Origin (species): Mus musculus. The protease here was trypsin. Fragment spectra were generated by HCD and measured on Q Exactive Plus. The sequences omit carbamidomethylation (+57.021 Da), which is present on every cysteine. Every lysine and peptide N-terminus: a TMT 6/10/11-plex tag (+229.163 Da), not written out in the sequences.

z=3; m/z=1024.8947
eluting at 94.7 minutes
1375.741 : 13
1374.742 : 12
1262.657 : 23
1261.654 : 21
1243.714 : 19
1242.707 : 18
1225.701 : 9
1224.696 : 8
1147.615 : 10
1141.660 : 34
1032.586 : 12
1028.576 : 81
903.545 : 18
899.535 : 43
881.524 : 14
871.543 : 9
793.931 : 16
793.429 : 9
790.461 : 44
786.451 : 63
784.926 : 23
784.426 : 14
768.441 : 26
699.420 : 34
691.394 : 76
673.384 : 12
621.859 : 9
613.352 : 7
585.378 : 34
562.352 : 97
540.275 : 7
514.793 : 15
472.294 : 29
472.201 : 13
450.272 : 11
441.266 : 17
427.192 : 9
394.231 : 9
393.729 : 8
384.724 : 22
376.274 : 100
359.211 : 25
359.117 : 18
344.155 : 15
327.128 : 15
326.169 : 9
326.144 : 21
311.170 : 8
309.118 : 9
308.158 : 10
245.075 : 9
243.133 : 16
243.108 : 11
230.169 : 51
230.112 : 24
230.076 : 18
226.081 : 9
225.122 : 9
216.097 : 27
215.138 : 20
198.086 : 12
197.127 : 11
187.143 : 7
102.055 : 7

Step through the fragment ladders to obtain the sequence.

The precursor sits at m/z 1024.8947 with charge 3+, so the neutral mass is 3071.662 Da.

Reading from the C-terminal end, the y series starts at water plus a proton (19.018):
y1 376.274: +357.256 = K(+229.16)
y2 562.352: +186.078 = W
y3 691.394: +129.042 = E
y4 790.461: +99.067 = V
y5 903.545: +113.084 = L/I
y6 1032.586: +129.041 = E
y7 1147.615: +115.029 = D
y8 1261.654: +114.039 = N
y9 1374.742: +113.088 = L/I
From: last y ion; to: whole peptide (MH+); difference: 1697.93 = a gap, left open

b series read N-terminus first; origin at a proton (1.007):
b1 359.211: +358.204 = E with the terminal +229.16
b2 472.294: +113.083 = L/I
b3 585.378: +113.084 = L/I
b4 699.420: +114.042 = N
b5 786.451: +87.031 = S
b6 899.535: +113.084 = L/I
b7 1028.576: +129.041 = E
b8 1141.660: +113.084 = L/I
b9 1242.707: +101.047 = T

Joining the ladders at b 1242.707 and y 1374.742: 456.23 = a gap, left open

These singly charged ions give only part of the sequence: ELLNSLELT{456.23}LNDELVEWK. Mass does not tell L from I, so L stands for either.

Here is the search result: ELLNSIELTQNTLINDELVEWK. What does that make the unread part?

QNTL weighs 456.233, for the gap of 456.23.
Calculated mass 3071.680 Da; observed 3071.662 Da.

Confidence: 99%
What each peak is: [(102.055, "immonium E"), (187.143, "int. LT-CO"), (197.127, "int. LT-H2O"), (198.086, "int. NT-H2O"), (215.138, "int. LT"), (216.097, "int. NT"), (225.122, "int. IE-H2O"), (230.076, "int. ND"), (230.112, "int. TQ"), (230.169, "cleaved tag"), (243.108, "int. QN"), (243.133, "int. IE"), (245.075, "int. DE"), (326.144, "int. TQN-H2O"), (344.155, "int. TQN"), (359.117, "int. NDE"), (359.211, "b1+"), (376.274, "y1+"), (472.201, "int. INDE"), (472.294, "b2+"), (562.352, "y2+"), (585.378, "b3+"), (673.384, "y3-H2O+"), (691.394, "y3+"), (699.420, "b4+"), (768.441, "b5-H2O+"), (786.451, "b5+"), (790.461, "y4+"), (871.543, "a6+"), (881.524, "b6-H2O+"), (899.535, "b6+"), (903.545, "y5+"), (1028.576, "b7+"), (1032.586, "y6+"), (1141.660, "b8+"), (1147.615, "y7+"), (1224.696, "b9-H2O+"), (1225.701, "b9-H2O+ 13C"), (1242.707, "b9+"), (1243.714, "b9+ 13C"), (1261.654, "y8+"), (1262.657, "y8+ 13C"), (1374.742, "y9+"), (1375.741, "y9+ 13C")]